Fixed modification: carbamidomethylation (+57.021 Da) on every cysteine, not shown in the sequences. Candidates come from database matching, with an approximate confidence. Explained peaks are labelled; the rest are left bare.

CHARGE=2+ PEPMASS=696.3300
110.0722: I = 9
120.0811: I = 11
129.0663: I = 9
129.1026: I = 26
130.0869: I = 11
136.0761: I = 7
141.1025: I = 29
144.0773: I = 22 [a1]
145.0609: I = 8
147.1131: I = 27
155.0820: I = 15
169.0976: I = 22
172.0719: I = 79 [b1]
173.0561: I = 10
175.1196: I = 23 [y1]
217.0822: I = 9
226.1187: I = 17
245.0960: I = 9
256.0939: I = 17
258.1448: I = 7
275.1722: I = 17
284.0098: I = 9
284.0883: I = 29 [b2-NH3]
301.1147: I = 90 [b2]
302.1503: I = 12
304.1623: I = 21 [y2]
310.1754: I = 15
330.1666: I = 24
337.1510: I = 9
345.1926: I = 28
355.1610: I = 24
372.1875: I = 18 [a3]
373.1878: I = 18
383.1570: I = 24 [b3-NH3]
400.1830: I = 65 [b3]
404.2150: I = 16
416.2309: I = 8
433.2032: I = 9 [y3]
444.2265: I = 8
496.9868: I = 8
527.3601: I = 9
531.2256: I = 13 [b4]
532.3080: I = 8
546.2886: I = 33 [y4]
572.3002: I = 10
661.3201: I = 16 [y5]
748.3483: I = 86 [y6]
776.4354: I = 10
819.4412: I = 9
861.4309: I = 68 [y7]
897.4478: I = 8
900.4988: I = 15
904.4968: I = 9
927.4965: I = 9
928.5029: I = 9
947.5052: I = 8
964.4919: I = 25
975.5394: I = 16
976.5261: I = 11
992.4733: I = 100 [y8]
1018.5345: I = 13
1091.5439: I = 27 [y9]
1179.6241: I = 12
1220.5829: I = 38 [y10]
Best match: (carb)-QEVMISDLEER
Estimated probability: 99%
Close rivals: nothing close
Mods: carbamylation on the N-terminus
Molecular formula: C56H94N16O23S
Calculated mass: 1390.6398 Da
Mass error: +4.0 ppm
Intensity explained: 55%
Source protein: Myosin-10 (MYH10, P35580)

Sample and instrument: Sample organism: Homo sapiens. Recorded for this sample: strain: HEK293T; material: cells; method: Q Exactive, data-dependent MS/MS. Protease for the digest: trypsin. Method used for fragmentation: HCD.